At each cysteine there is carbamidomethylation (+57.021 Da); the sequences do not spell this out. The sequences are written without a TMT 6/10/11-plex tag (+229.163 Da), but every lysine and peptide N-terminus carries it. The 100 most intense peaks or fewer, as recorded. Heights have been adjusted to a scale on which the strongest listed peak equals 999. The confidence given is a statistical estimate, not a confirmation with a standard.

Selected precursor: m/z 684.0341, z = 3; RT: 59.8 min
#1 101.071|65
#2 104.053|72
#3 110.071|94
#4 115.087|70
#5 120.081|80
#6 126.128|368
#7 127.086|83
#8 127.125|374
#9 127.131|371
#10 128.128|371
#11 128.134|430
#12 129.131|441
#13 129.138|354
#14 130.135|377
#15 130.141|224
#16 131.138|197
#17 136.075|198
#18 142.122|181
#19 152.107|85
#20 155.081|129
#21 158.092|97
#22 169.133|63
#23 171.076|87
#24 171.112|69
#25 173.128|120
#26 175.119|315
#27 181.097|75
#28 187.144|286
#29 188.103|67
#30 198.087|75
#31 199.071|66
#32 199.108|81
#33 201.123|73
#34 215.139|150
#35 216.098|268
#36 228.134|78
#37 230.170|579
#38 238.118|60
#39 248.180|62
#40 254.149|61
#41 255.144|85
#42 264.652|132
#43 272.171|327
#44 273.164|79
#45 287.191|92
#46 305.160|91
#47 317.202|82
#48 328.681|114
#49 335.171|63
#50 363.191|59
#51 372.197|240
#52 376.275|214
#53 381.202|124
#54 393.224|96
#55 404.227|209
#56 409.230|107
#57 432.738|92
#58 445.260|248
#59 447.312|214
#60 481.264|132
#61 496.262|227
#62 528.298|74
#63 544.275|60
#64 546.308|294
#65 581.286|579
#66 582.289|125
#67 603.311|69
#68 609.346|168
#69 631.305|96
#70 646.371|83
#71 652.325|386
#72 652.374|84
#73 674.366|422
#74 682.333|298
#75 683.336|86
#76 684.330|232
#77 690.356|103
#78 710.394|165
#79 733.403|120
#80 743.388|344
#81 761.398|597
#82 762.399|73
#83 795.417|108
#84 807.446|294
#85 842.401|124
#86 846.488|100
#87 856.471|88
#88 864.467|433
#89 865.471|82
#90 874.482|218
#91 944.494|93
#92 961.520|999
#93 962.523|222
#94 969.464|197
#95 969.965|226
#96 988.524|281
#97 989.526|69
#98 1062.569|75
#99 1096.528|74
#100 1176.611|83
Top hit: SQTQSLNTPGPTLSHPR
Chance of being right: 99%
Error: -0.1 ppm | Matched intensity: 71% | Backbone bonds with an ion: 16 of 16 | Source protein: Vinexin (Sorbs3, Q9R1Z8) | Residues: 641-657 | Taxon: Mus musculus
Assigned peaks:
Q immonium 101.071
H immonium 110.071
tag reporter 126.128
int(PG-CO) 127.086
tag reporter 127.125
tag reporter 127.131
tag reporter 128.128
tag reporter 128.134
tag reporter 129.131
tag reporter 129.138
tag reporter 130.135
tag reporter 130.141
tag reporter 131.138
int(PG) 155.081
y1-NH3 158.092
int(TP-CO) 171.112
int(SL-CO) 173.128
y1 175.119
int(TP-H2O) 181.097
int(TL-CO) 187.144
int(QS-CO) 188.103
int(QS-H2O) 198.087
int(TP) 199.108
int(SL) 201.123
int(TL) 215.139
int(QS) 216.098
int(LN) 228.134
cleaved tag 230.170
y2-NH3 255.144
y2 272.171
b1 317.202
y7++ 404.227
y3 409.230
y8++ 432.738
b2 445.260
y9++ 481.264
y4 496.262
b3-H2O 528.298
b3 546.308
y5 609.346
a4 646.371
b4 674.366
y6 710.394
a5 733.403
b5-H2O 743.388
b5 761.398
b5 iso1 762.399
y7 807.446
a6 846.488
b6-H2O 856.471
y8 864.467
y8 iso1 865.471
b6 874.482
y9-NH3 944.494
y9 961.520
y9 iso1 962.523
b7 988.524
b7 iso1 989.526
y10 1062.569
y11 1176.611

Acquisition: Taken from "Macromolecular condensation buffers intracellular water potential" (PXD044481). Species: Mus musculus. Sample details: material: primary lung fibroblasts; tmt channels: control, hypoosmotic, hyperosmotic, low temperature, high temperature (duplicates) mixed in one run. Proteolysis was carried out with trypsin. Recorded with HCD fragmentation (instrument: Q Exactive).